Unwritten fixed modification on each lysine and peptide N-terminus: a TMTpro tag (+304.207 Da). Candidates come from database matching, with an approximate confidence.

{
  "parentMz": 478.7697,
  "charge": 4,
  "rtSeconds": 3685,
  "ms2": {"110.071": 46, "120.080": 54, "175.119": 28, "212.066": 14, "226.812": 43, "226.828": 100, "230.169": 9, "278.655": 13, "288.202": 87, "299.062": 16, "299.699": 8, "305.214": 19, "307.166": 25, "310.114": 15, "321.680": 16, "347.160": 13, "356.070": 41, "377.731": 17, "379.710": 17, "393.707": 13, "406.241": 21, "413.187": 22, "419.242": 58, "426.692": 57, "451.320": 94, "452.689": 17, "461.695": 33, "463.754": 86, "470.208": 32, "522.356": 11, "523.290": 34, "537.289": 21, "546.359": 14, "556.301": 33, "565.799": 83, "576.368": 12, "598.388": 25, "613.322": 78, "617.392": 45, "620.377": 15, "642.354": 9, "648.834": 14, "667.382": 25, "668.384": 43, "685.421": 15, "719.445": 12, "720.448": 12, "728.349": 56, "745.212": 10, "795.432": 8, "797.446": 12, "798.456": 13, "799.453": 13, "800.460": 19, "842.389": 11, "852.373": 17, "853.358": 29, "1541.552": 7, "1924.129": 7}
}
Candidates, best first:
* QLAHGDFGPSFK | firm
Modified residues: only the fixed ones; Calculated monoisotopic mass: 1911.0500 Da; Matched intensity: 34%; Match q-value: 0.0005
Fragment assignments: 110.071 = imm(H) | 120.080 = imm(F) | 299.699 = y2^2 | 305.214 = intact tag | 310.114 = internal-HGD | 377.731 = b4^2 | 406.241 = b5^2 | 451.320 = y1 | 463.754 = b6^2 | 537.289 = b7^2 | 546.359 = b2 | 565.799 = b8^2 | 598.388 = y2 | 617.392 = b3 | 648.834 = b10-H2O^2 | 685.421 = y3

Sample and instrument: The proteins underwent trypsin digestion. Data were collected on Orbitrap Fusion Lumos.